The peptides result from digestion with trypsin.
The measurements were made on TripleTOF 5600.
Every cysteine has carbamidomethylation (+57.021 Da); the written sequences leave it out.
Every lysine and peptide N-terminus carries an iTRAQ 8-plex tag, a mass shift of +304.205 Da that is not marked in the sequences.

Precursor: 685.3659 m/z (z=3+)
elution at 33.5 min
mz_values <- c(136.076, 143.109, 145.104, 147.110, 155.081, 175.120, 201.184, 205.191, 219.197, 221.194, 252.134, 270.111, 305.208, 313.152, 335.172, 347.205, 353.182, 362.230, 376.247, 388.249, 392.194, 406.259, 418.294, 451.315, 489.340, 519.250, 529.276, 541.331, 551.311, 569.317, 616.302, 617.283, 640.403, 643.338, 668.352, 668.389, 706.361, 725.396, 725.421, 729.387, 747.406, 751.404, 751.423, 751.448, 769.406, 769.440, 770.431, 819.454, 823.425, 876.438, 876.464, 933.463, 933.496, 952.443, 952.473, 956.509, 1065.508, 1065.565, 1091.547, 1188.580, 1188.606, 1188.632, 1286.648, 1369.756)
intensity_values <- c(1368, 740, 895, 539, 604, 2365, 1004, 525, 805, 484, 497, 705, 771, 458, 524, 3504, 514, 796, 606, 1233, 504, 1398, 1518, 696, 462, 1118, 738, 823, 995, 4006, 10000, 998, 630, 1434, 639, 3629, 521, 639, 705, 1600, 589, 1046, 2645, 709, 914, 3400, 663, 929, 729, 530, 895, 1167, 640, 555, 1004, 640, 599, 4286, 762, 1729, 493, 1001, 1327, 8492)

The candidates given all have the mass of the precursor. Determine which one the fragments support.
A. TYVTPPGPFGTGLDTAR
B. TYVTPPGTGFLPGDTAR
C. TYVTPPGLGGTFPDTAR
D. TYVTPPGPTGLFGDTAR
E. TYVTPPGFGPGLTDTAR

Answer: B

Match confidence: high
Peak assignments:
| m/z | ion |
|---|---|
| 136.076 | immonium Y |
| 155.081 | internal PG |
| 175.120 | y1 |
| 252.134 | internal PPG |
| 313.152 | internal PGTG |
| 347.205 | y3 |
| 353.182 | internal TPPG |
| 406.259 | b1 |
| 519.250 | y5 |
| 541.331 | a2 |
| 551.311 | b2-H2O |
| 569.317 | b2 |
| 616.302 | y6 |
| 640.403 | a3 |
| 643.338 | y13++ |
| 668.389 | b3 |
| 729.387 | y7 |
| 751.423 | b4-H2O |
| 769.440 | b4 |
| 876.464 | y8 |
| 933.463 | y9 |
| 1091.547 | y11 |
| 1188.606 | y12 |